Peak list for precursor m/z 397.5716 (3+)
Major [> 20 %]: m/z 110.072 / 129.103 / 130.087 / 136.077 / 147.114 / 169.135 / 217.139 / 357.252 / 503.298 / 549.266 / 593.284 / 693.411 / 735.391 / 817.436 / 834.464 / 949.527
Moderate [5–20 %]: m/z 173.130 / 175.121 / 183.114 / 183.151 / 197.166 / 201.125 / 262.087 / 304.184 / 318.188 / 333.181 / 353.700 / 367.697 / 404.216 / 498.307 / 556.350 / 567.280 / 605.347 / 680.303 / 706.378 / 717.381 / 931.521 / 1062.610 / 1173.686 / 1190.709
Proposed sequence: KLGGAAHAQPIK [99%]
Modifications: none; Elemental formula: C53H91N17O14; Monoisotopic mass: 1189.6931 Da; Mass error: -0.1 ppm; Cleavages seen: 7 of 11; Taxon: Bacillus subtilis; Measured neutral mass: 1189.693 Da
Peak assignments:
y1 147.114
y3 357.252
y5 556.350
y6 693.411
y10 949.527
y11 1062.610
b6 498.307
b7(2+) 318.188
b9 834.464
b10 931.521
y1-H2O 129.103
y1-NH3 130.087
b9-NH3 817.436
precursor 1190.709
H immonium 110.072

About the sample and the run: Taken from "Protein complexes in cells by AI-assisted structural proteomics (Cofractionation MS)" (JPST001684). Organism of origin: Bacillus subtilis subsp. subtilis str. 168. Sample conditions: strain: 168. Digestion protease: trypsin. The spectra were recorded on Q Exactive.